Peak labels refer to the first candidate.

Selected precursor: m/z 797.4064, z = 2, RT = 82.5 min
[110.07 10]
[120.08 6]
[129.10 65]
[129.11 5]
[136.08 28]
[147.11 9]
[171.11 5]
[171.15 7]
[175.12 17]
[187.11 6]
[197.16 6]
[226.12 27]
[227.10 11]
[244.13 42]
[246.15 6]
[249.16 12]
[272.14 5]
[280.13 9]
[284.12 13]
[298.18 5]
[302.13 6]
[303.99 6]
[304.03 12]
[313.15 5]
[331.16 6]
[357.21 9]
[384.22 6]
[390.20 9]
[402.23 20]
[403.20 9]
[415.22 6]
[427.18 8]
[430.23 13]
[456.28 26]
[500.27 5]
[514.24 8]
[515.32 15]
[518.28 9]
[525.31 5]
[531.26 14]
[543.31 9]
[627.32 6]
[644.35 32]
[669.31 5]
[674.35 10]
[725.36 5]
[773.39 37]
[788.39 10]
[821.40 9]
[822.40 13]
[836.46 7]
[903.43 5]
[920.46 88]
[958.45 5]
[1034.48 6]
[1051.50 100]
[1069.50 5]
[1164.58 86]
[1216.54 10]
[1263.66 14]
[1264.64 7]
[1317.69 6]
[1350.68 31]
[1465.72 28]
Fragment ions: {"y(1)": 175.12, "y(3)": 403.20, "y(4)": 531.26, "y(5)": 644.35, "y(6)": 773.39, "y(7)": 920.46, "y(8)": 1051.50, "y(9)": 1164.58, "y(10)": 1263.66, "y(11)": 1350.68, "y(12)": 1465.72, "b(2)": 244.13, "b(3)": 331.16, "b(4)": 430.23, "b(5)": 543.31, "b(6)": 674.35, "y(2)-NH3": 272.14, "y(4)-NH3": 514.24, "y(5)-NH3": 627.32, "y(7)-NH3": 903.43, "y(8)-NH3": 1034.48, "b(2)-H2O": 226.12, "b(2)-NH3": 227.10, "b(3)-H2O": 313.15, "b(5)-H2O": 525.31, "a(4)": 402.23, "a(5)": 515.32, "SV internal": 187.11, "DSV-H2O internal": 284.12, "DSV internal": 302.13, "FEL internal": 390.20, "DSVL internal": 415.22, "Imm-F": 120.08, "Imm-R": 129.11}
ID: KDSVLMFELQNNR (0.99)
Modified residues: none; Calculated monoisotopic mass: 1592.7981 Da; Precursor mass error: +0.1 ppm; Intensity explained: 68%; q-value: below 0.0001; Organism: Helicobacter cinaedi; Stretches of unproven order: none

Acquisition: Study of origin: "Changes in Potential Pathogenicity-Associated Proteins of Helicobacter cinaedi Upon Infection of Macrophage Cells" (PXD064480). Source organism: Helicobacter cinaedi CCUG 18818 = ATCC BAA-847. Experimental condition: strain: ATCC BAA-847. Digestion: trypsin. Instrument used: Q Exactive HF.